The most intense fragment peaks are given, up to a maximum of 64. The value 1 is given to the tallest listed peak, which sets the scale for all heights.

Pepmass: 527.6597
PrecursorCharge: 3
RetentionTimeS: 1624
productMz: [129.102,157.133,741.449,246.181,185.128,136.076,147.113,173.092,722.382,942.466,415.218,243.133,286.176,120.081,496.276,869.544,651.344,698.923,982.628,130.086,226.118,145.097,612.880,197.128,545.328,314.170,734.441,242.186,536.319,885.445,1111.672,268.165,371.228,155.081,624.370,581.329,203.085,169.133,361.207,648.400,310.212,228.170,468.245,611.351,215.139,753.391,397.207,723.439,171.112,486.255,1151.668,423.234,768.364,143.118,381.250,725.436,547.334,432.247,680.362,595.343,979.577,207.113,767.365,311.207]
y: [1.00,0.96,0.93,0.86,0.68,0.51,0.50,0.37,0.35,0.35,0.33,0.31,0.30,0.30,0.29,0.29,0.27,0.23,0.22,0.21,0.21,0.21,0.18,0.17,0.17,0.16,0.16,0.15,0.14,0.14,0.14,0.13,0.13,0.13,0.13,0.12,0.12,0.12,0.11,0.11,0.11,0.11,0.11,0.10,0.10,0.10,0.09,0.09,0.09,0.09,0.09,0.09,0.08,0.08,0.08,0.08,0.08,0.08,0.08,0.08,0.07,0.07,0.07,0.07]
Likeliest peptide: LATALEIKPVLADVK (0.99)
Modifications: none
Formula: C73H129N17O21
Calculated mass: 1579.9549 Da
Intensity explained: 73%
Cleavages seen: 13 of 14
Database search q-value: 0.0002
Protein match: Type II secretion system protein E (Cthe_1107, A3DEG0)
Position in protein: 120-134
Protein's organism: Acetivibrio thermocellus
Neutral mass: 1579.957 Da
What each peak is:
147.113  y1
246.181  y2
361.207  y3
432.247  y4
545.328  y5
741.449  y7
371.228  y7++
869.544  y8
982.628  y9
1111.672  y10
612.880  y11++
648.400  y12++
698.923  y13++
734.441  y14++
185.128  b2
286.176  b3
129.102  y1-H2O
130.086  y1-NH3
228.170  y2-H2O
415.218  y4-NH3
723.439  y7-H2O
547.334  y10-H2O++
725.436  y14-H2O++
268.165  b3-H2O
581.329  b6-H2O
157.133  a2
145.097  int(AT-CO)
155.081  int(AT-H2O)
169.133  int(PV-CO)
173.092  int(AT)
197.128  int(PV)
215.139  int(LE-CO)
242.186  int(IK)
243.133  int(LE)
310.212  int(PVL)
314.170  int(ALE)
381.250  int(PVLA)
496.276  int(PVLAD)
595.343  int(PVLADV)

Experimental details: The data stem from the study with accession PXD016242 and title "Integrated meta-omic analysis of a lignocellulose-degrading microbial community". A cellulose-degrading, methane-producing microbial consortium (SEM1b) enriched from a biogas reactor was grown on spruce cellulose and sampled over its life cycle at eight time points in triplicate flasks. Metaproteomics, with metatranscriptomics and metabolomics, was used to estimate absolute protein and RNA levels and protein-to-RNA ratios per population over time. Experimental condition: organism: SEM1b microbial consortium (Ruminiclostridium thermocellum, Coprothermobacter proteolyticus, Methanothermobacter thermautotrophicus and others); material: cells from culture; medium: spruce cellulose medium; time: 13 h. Protease: trypsin. Note that the data were acquired on Q Exactive with HCD fragmentation.